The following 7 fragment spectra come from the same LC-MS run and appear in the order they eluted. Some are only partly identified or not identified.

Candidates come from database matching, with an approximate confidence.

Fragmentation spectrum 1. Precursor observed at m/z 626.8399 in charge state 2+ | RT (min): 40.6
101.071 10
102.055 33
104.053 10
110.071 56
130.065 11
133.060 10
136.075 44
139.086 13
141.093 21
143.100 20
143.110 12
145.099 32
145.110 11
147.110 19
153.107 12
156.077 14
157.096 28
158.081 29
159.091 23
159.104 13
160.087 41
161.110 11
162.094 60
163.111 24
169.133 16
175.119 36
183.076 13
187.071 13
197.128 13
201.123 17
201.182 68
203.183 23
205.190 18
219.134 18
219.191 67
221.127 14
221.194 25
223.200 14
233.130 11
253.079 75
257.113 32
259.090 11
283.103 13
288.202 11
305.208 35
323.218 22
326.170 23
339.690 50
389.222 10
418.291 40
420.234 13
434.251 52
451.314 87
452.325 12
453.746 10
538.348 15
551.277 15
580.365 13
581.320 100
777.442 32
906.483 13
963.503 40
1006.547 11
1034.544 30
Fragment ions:
ion	m/z
y(2) +VT	219.13
b(1) +(+304.21)-E	434.25
b(2) +F	581.32
b(4) +PV	777.44
b(5) +E	906.48
b(6) +G	963.50
b(7) +A	1034.54
y(1)-18	102.06
y(2)-18	201.12
a(7)	1006.55
Call: (+304.21)-EFPVEGAVT (very strong)
Mass error: -0.1 ppm; Cleavage: one end was not made by the enzyme

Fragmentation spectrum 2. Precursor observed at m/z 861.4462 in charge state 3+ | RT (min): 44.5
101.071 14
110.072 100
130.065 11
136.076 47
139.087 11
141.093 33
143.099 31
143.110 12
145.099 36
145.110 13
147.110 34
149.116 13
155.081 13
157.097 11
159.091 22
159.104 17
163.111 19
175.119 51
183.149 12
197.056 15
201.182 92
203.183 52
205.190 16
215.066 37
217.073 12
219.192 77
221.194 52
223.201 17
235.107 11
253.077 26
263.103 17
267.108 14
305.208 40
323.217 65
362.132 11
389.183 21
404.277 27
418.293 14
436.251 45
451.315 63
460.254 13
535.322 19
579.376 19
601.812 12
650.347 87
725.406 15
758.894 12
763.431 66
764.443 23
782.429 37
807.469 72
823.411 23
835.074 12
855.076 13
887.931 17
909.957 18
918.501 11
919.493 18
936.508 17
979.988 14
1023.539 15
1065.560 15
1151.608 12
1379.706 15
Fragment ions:
ion	m/z
y(1) +K(+304.21)	451.32
y(3) +GA	579.38
y(5) +PM	807.47
y(6) +E	936.51
y(7) +E	1065.56
y(8)^2 +H	601.81
y(13)^2	909.96
b(1) +(+304.21)-M	436.25
b(2) +V	535.32
b(3) +D	650.35
b(4) +I	763.43
b(6) +PY	1023.54
b(7) +Q	1151.61
b(9) +ID	1379.71
b(10)^2 +H	758.89
b(11)^2 +E	823.41
b(12)^2 +E	887.93
y(6)-18	918.50
y(6)-17	919.49
y(6)-17^2	460.25
int(PYQ)	389.18
immonium Q	101.07
immonium H	110.07
immonium Y	136.08
Call: (+304.21)-MVDIPYQIDHEEPMGAK(+304.21) via the M+1 peak (very strong)

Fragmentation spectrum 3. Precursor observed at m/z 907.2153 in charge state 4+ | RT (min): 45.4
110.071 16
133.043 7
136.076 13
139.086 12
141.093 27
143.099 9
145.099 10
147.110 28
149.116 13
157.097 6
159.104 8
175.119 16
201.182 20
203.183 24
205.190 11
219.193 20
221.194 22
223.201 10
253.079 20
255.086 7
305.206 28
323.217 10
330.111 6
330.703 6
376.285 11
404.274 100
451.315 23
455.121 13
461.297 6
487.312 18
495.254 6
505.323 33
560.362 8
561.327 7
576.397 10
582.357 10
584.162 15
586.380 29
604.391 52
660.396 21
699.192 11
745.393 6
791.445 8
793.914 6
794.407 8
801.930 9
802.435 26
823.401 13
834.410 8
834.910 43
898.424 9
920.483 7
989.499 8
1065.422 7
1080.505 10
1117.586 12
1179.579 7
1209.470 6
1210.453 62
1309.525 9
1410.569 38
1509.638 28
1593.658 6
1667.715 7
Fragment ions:
ion	m/z
y(1) +K(+304.21)	451.32
y(2) +M	582.36
y(14)^2	1117.59
y(14)^3	745.39
y(20)^3	989.50
b(3) +(+304.21)-GQA	561.33
b(4) +V	660.40
b(5) +M	791.45
b(6) +E	920.48
b(7) +C(+57.02)	1080.51
b(8) +V	1179.58
immonium C(cam)	133.04
immonium Y	136.08
Call: (+304.21)-GQAVMEC(+57.02)VVNPPK(+304.21)EGEPSYESFMK(+304.21) (strong)
Mass error: -2.0 ppm; Cleavage: one end was not made by the enzyme

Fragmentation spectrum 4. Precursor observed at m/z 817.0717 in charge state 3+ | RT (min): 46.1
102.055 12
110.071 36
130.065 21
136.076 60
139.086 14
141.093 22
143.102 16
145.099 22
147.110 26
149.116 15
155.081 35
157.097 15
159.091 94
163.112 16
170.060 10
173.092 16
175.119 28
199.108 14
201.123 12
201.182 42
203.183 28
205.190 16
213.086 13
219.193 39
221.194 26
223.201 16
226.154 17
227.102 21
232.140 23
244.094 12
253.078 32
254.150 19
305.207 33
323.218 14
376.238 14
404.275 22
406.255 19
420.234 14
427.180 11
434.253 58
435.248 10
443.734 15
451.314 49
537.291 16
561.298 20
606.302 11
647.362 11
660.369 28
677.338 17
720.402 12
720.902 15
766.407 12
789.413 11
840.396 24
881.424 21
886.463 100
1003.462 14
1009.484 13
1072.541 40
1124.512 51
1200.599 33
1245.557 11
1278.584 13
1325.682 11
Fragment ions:
ion	m/z
y(1) +R	175.12
y(5)	561.30
y(6) +V	660.37
y(7) +E	789.41
y(8) +P	886.46
y(8)^2	443.73
y(9) +W	1072.54
y(12) +PGV	1325.68
b(1) +(+304.21)-T	406.26
b(2) +M	537.29
b(5) +GTA	766.41
b(6) +D	881.42
b(7) +Q	1009.48
b(8) +D	1124.51
b(10) +PG	1278.58
y(11)-17^2	606.30
int(PGV)	254.15
immonium E	102.06
immonium W	159.09
Call: (+304.21)-TMGTADQDPGVWPEVGEISR (very strong)
Mass error: +1.4 ppm; Cleavage: one end was not made by the enzyme

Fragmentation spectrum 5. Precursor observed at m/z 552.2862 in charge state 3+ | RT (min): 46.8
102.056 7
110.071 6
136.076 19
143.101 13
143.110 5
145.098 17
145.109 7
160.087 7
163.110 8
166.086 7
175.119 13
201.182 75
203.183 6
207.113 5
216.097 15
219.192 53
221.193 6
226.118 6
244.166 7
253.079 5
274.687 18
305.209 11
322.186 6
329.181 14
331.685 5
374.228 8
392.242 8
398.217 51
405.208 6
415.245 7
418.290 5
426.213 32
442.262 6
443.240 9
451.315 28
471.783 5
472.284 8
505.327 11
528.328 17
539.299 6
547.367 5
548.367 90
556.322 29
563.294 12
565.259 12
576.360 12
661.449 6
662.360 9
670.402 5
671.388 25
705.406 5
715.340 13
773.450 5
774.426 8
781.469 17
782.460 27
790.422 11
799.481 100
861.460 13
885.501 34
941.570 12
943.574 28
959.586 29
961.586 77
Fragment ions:
ion	m/z
y(1) +R	175.12
y(3) +TE	405.21
y(5) +YF	715.34
b(1) +(+304.21)-S	392.24
b(2) +L	505.33
b(3) +A	576.36
b(4) +E	705.41
b(5)-18	774.43
a(3)	548.37
immonium E	102.06
immonium Y	136.08
whole tag	305.21
Call: (+304.21)-SLAESFYFTER via the M+1 peak (strong)

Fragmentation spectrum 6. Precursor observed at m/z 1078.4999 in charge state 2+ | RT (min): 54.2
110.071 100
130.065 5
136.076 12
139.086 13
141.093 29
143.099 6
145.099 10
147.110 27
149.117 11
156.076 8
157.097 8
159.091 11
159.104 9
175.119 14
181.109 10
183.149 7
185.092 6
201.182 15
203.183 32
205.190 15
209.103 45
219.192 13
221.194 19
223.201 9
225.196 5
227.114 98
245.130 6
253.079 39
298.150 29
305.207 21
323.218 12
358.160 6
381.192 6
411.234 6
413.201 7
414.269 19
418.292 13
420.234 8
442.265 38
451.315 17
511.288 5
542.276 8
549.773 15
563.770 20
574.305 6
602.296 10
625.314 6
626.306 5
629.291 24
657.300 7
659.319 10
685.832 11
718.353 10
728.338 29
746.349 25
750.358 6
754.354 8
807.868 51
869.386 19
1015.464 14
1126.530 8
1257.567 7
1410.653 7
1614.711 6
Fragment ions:
ion	m/z
y(2) +HA	227.11
y(3) +A	298.15
y(4) +L	411.23
y(5) +M	542.28
y(6) +D	657.30
y(12)	1410.65
b(1) +(+304.21)-H	442.27
b(2) +C(+57.02)	602.30
b(3) +G	659.32
b(4) +S	746.35
b(7) +PPW	1126.53
b(8) +M	1257.57
b(8)^2	629.29
b(9)^2 +L	685.83
b(10)^2 +E	750.36
b(11) +D	1614.71
b(11)^2	807.87
y(2)-18	209.10
b(4)-18	728.34
a(1)	414.27
a(2)	574.31
a(4)	718.35
int(SP-28)	157.10
int(SP)	185.09
int(ML)	245.13
int(LED)	358.16
int(PPW)	381.19
int(PPWML)	625.31
int(PPWMLE)	754.35
immonium H	110.07
immonium W	159.09
Call: (+304.21)-HC(+57.02)GSPPWMLEDMLAHA (very strong)
Mass error: -4.8 ppm; Cleavage: one end was not made by the enzyme

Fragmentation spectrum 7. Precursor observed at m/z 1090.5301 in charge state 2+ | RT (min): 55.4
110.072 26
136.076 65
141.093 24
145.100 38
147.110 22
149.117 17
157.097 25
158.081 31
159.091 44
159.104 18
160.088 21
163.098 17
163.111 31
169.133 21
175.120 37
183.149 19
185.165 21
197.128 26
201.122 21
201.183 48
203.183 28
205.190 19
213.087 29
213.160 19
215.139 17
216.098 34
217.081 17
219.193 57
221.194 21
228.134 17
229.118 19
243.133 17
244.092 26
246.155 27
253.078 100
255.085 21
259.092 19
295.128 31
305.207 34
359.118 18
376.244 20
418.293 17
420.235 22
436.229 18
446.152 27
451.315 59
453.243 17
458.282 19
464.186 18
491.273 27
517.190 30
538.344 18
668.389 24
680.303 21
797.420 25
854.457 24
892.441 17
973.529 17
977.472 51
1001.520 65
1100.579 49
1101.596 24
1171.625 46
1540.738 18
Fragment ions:
ion	m/z
y(2) +FE	295.13
b(3) +(+304.21)-SYI	668.39
b(4) +E	797.42
b(5) +G	854.46
b(6) +F	1001.52
b(7) +V	1100.58
b(8) +A	1171.63
a(6)	973.53
immonium Y	136.08
Call: (+304.21)-SYIEGFVASQDDVAVFE (moderate)

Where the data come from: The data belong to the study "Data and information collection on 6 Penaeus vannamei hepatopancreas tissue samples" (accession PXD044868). Organism: Penaeus vannamei. Conditions of this sample: material: hepatopancreas; treatment: white spot syndrome virus infection; time: 12 h post infection. The peptides result from digestion with trypsin. Analysis was carried out on Q Exactive HF.